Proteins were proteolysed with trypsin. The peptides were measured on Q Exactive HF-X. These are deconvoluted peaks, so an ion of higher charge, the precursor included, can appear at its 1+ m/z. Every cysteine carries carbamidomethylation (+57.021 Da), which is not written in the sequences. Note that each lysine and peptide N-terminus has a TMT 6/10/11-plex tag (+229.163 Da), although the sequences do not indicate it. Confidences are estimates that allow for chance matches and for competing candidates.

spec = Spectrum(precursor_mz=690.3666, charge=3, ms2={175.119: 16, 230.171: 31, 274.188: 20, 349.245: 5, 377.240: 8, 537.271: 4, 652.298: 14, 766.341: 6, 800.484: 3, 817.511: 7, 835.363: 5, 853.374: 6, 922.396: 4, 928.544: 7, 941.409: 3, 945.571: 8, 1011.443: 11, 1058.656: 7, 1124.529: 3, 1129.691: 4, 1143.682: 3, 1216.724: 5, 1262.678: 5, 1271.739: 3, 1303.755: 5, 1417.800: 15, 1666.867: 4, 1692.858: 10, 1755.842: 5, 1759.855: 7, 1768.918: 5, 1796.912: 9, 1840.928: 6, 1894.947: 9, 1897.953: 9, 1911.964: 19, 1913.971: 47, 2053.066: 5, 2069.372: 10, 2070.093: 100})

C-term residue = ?
Arginine, R.

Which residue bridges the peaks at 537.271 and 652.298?
The gap equals 115.027 and corresponds to aspartate (D), which has a residue mass of 115.027.

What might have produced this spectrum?
FCDNSSAIQGKEVR
Chance of being right: 99%
Competing matches: none in contention

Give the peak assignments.
175.119 is y1, 230.171 is tag ion, 274.188 is y2, 349.245 is a1, 377.240 is b1, 537.271 is b2, 652.298 is b3, 766.341 is b4, 800.484 is y5-NH3, 817.511 is y5, 835.363 is b5-H2O, 853.374 is b5, 922.396 is b6-H2O, 928.544 is y6-NH3, 945.571 is y6, 1011.443 is b7, 1058.656 is y7, 1124.529 is b8, 1129.691 is y8, 1216.724 is y9, 1303.755 is y10, 1417.800 is y11, 1666.867 is b11, 1692.858 is y13

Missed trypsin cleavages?
n = 1; after K11.

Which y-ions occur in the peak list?
y1, y2, y5, y6, y7, y8, y9, y10, y11 and y13.

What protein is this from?
Phosphoribosylformylglycinamidine synthase (PFAS, O15067), residues 269 to 282.

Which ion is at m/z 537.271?
m/z 537.271 corresponds to b2, i.e. the first 2 residues (FC), charge 1+.